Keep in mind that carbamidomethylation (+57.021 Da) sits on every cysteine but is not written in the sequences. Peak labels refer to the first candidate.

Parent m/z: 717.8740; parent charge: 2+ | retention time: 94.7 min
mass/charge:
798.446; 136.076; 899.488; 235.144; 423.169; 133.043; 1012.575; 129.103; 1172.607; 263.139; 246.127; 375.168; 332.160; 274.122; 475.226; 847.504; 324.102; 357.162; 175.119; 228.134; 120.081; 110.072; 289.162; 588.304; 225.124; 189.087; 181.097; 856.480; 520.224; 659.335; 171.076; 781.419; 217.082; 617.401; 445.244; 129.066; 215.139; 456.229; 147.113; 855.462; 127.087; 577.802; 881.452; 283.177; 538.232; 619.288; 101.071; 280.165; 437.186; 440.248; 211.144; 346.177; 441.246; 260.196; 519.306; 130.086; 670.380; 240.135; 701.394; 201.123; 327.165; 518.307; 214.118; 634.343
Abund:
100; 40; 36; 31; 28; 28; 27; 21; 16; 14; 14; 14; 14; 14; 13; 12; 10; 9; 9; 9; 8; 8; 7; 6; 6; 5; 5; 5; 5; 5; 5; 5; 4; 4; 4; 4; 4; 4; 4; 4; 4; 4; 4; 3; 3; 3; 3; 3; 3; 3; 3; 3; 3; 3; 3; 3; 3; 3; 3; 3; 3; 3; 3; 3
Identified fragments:
133.043	imm(C(cam))
136.076	imm(Y)
175.119	y1
211.144	int PL
215.139	int LT
235.144	a2
246.127	int CL-CO
263.139	b2
274.122	int CL
289.162	y2
324.102	int YC
357.162	int CLT-H2O
375.168	int CLT
423.169	b3
437.186	int YCL
441.246	y8-H2O²⁺
475.226	y4
538.232	int YCLT
577.802	y10-H2O²⁺
588.304	y5
619.288	b5-H2O
659.335	y11-H2O²⁺
701.394	y6
781.419	y7-NH3
798.446	y7
899.488	y8
1012.575	y9
1172.607	y10
Putative peptide: VYCLTPLLGENR (prob. 0.99)
PTMs: only the fixed ones; Monoisotopic mass: 1433.7337 Da; Mass error: -0.2 ppm; Explained intensity: 71%; Cleavages seen: 9 of 11; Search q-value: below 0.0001; Protein's organism: Nematostella vectensis; Order taken from the database: V1-Y2, G9-E10

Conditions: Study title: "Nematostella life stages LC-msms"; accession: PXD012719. Sampled organism(s): Nematostella vectensis. Digest: trypsin. The peptide ions were fragmented by HCD; the mass spectrometer was Q Exactive.